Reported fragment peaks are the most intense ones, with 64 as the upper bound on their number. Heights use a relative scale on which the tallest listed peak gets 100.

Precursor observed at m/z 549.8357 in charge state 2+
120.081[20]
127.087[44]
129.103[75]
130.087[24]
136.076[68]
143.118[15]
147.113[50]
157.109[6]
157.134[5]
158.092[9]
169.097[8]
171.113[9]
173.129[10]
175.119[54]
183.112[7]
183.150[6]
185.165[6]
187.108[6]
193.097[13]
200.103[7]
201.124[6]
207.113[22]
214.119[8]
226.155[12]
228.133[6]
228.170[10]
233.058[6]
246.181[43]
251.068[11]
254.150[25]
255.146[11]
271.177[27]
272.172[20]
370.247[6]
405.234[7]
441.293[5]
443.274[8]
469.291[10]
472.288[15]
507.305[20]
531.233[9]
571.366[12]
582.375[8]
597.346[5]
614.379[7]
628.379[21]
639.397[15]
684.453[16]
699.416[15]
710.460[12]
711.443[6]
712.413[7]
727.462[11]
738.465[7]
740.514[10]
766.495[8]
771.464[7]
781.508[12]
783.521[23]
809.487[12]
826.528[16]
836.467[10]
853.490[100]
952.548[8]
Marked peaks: 147.113 = y1 +K; 246.181 = y2 +V; 469.291 = b4; 582.375 = b5 +L; 639.397 = b6 +G; 738.465 = b7 +V; 853.490 = b8 +D; 952.548 = b9 +V; 129.103 = y1-18; 130.087 = y1-17; 228.170 = y2-18; 836.467 = b8-17; 441.293 = a4
Top candidate: RAQILGVDVK, probability 99%
Mods: none | Formula: C48H87N15O14 | Calculated mass: 1097.6557 Da | Error: +1.0 ppm | Matched intensity: 34% | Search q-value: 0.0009 | Protein's organism: Salpingoeca rosetta | Order not fixed by the main ion series: R1-I4

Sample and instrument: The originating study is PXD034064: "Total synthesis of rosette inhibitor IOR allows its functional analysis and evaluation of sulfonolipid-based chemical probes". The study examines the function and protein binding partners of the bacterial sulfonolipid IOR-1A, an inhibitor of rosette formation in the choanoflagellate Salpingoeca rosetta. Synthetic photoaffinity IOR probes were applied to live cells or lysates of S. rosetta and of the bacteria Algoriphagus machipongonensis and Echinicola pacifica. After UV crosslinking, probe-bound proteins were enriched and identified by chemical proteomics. Enzymatic digestion was performed using trypsin.